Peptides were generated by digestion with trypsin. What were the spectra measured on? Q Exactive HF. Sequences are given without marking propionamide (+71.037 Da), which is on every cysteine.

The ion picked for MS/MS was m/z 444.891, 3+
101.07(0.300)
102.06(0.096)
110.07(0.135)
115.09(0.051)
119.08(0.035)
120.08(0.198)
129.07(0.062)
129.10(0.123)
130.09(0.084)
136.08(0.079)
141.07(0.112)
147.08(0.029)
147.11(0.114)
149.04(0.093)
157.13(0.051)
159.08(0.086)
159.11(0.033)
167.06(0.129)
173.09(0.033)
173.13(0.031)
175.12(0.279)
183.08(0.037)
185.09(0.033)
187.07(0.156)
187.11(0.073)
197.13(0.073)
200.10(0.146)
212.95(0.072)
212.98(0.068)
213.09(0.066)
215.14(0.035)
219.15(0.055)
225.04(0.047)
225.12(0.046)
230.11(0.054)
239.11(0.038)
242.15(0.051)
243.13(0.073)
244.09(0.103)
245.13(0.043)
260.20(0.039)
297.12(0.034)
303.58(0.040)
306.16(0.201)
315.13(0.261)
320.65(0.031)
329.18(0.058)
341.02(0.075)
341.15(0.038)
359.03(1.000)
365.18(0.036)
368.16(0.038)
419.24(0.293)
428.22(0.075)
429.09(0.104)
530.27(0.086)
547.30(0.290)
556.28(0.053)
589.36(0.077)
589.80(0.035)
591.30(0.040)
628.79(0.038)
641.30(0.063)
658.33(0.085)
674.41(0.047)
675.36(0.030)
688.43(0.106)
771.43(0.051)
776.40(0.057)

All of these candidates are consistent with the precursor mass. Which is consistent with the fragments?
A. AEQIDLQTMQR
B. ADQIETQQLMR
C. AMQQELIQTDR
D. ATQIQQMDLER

Answer: B
Count of matched b and y ions: 2 for A, 9 for B, 1 for C and 2 for D.

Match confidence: very strong
Interpreted peaks: Imm-Q at 101.07, Imm-E at 102.06, a2 at 159.08, y1 at 175.12, b2 at 187.07, b3-H2O at 297.12, y2 at 306.16, b3 at 315.13, y3 at 419.24, b4 at 428.22, y4-NH3 at 530.27, y4 at 547.30, y5-NH3 at 658.33, y5 at 675.36, y6 at 776.40